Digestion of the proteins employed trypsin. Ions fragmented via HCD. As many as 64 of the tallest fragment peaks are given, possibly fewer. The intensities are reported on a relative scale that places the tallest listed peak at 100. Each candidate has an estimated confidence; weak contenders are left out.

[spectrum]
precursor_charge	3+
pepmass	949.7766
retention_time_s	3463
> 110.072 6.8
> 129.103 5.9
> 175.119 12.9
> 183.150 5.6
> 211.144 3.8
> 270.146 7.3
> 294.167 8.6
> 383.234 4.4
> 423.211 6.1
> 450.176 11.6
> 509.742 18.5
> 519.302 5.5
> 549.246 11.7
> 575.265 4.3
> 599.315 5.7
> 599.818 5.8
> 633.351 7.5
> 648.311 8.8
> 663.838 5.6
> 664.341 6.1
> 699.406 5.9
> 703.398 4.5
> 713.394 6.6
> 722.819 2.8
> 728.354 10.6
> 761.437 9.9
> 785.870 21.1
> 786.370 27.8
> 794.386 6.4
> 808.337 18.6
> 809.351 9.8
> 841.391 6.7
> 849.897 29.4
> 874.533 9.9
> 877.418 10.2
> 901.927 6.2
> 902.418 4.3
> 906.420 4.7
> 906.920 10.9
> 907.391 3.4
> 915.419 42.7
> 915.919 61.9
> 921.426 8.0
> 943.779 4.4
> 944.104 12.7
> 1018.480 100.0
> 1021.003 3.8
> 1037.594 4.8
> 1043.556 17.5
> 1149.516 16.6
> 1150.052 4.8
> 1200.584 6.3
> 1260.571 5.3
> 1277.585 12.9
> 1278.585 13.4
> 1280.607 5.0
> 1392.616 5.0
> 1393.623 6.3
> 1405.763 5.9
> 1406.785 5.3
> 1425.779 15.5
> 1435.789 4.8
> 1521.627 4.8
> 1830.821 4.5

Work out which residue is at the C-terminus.
Arginine, symbol R.

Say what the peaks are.
y_1 +R 175.12
y_3 +C[Carbamidomethyl]D 450.18
y_4 +V 549.25
y_5 +V 648.31
y_6 +C[Carbamidomethyl] 808.34
y_7 +I 921.43
y_8 +P 1018.48
y_8++ 509.74
y_9 +M 1149.52
y_9++ 575.27
y_10 +Q 1277.59
y_11 +D 1392.62
y_12 +E 1521.63
b_2 +HR 294.17
b_3 +E 423.21
b_5 +PL 633.35
b_6 +K 761.44
b_7 +L 874.53
b_8 +Y 1037.59
b_8++ 519.30
b_9++ +C[Carbamidomethyl] 599.32
b_10++ +E 663.84
b_11++ +E 728.35
b_12++ +D 785.87
b_13++ +Q 849.90
b_14++ +M 915.42
b_18++ 1150.05
y_10-NH3 1260.57
b_13-NH3++ 841.39
b_14-H2O++ 906.42
b_14-NH3++ 906.92
precursor-H2O+++ 943.78
precursor-NH3+++ 944.10
internal-PL-CO 183.15
internal-PL 211.14
immonium H 110.07
b_9++ isotope 599.82
b_10++ isotope 664.34
b_12++ isotope 786.37
b_14++ isotope 915.92
y_10 isotope 1278.59
y_11 isotope 1393.62

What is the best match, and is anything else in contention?
HREPLKLYC[Carbamidomethyl]EEDQMPIC[Carbamidomethyl]VVC[Carbamidomethyl]DR (prob. 99%)

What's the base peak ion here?
The annotation at m/z 1018.480 is y_8, which stands for the last 8 residues (PICVVCDR), charge 1+.